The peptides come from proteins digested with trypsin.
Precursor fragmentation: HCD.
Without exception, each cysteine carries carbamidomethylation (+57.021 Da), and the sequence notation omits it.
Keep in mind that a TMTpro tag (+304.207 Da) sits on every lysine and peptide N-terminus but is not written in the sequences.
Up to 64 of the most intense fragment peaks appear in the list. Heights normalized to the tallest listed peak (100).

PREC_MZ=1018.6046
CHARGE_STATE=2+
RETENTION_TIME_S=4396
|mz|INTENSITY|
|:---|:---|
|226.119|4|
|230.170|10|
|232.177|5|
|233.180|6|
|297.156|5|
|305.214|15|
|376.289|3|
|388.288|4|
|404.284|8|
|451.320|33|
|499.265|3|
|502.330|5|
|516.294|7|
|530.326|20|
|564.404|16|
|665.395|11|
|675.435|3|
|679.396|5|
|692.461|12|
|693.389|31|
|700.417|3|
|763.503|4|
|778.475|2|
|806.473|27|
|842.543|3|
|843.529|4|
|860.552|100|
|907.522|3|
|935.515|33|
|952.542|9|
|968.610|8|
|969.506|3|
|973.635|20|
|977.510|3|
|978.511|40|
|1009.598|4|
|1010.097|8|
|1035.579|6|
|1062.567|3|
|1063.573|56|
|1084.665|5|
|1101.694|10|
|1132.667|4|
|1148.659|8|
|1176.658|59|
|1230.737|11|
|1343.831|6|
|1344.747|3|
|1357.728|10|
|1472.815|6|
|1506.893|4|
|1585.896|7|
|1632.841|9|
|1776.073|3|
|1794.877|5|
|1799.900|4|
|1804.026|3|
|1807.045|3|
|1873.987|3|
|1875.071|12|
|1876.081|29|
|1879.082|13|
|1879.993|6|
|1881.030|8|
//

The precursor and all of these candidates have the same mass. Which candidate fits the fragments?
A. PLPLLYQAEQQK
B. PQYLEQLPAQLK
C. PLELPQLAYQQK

Option B: PQYLEQLPAQLK.

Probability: 99%
Peaks accounted for: 860.55 y5, 1176.66 b7, 1063.57 b6, 451.32 y1, 935.52 b5, 693.39 b3, 806.47 b4, 530.33 b2, 973.64 y6, 564.40 y2, 305.21 whole tag, 692.46 y3, 665.40 a3, 1230.74 y8, 1101.69 y7, 1148.66 a7, 1010.10 precursor-17^2, 1585.90 b11, 1035.58 a6, 1472.82 b10, 1343.83 y9, 297.16 int(PAQ), 502.33 a2, 1084.67 y7-17, 843.53 y5-17, 1506.89 y10, 763.50 y4, 1009.60 precursor-18^2, 675.44 y3-17, 907.52 a5, 1344.75 b9, 778.48 a4